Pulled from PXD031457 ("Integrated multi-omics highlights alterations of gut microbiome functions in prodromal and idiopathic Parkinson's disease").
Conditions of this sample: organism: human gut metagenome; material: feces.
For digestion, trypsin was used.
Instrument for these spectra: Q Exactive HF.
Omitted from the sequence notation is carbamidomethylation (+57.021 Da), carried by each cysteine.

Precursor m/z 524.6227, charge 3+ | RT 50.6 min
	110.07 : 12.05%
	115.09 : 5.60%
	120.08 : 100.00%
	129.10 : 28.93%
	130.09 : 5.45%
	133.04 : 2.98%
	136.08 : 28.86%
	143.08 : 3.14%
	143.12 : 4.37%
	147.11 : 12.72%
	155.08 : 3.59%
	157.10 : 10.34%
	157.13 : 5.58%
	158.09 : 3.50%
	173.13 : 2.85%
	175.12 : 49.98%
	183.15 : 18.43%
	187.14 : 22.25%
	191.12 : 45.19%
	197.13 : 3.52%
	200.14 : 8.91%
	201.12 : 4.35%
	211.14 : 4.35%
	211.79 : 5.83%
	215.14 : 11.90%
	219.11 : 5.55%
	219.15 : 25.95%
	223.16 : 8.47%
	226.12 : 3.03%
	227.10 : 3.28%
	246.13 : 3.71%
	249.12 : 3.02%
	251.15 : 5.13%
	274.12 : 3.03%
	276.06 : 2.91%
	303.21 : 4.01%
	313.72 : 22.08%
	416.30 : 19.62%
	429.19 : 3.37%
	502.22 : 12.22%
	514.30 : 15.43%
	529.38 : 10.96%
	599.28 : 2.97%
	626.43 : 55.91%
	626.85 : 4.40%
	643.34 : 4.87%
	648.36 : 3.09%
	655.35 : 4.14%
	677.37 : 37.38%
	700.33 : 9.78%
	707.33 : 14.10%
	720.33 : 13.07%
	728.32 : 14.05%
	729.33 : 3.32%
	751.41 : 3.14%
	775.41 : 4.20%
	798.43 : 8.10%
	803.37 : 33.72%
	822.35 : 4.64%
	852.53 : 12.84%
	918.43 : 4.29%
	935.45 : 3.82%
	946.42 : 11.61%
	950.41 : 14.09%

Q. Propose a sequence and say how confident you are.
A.
* AFTERDPEPIIKR (high, 99%)

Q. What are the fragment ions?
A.
imm F 120.08
y1-NH3 158.09
y1 175.12
PI-CO internal 183.15
a2 191.12
y3-NH3^2 200.14
PI internal 211.14
b2 219.11
PE internal 227.10
FT internal 249.12
y2 303.21
y5^2 313.72
y3 416.30
TERD internal 502.22
y4 529.38
y5 626.43
y10^2 626.85
y11^2 677.37
b6 720.33
y7 852.53
a8 918.43
b8 946.42